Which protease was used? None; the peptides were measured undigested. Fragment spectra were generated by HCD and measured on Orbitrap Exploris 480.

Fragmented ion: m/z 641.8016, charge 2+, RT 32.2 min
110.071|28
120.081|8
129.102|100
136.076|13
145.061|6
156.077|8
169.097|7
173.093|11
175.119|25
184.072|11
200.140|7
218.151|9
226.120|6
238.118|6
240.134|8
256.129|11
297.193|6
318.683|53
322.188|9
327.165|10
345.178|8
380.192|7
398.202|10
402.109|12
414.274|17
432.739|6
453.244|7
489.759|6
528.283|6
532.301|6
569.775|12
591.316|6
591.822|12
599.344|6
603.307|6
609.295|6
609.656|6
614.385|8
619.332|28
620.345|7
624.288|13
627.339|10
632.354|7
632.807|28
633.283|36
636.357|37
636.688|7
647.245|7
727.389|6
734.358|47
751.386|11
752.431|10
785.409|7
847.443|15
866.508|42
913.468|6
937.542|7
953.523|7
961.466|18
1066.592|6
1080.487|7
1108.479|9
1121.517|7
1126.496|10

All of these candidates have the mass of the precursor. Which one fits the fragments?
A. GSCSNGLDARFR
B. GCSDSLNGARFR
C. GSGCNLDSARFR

GSGCNLDSARFR, candidate C.

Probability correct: 0.99
Annotated peaks:
ion	m/z
y6-NH3	734.358
y5	636.357
parent-NH3^2	633.283
y5-NH3	619.332
y1	175.119
y7-NH3	847.443
b5-NH3	402.109
y10^2	569.775
y6	751.386
b3-H2O	184.072
y2	322.188
b11	1108.479
imm. F	120.081
y10-NH3	1121.517
a11	1080.487
b7	647.245
y8^2	489.759
b2	145.061
y7^2	432.739
y4-NH3	532.301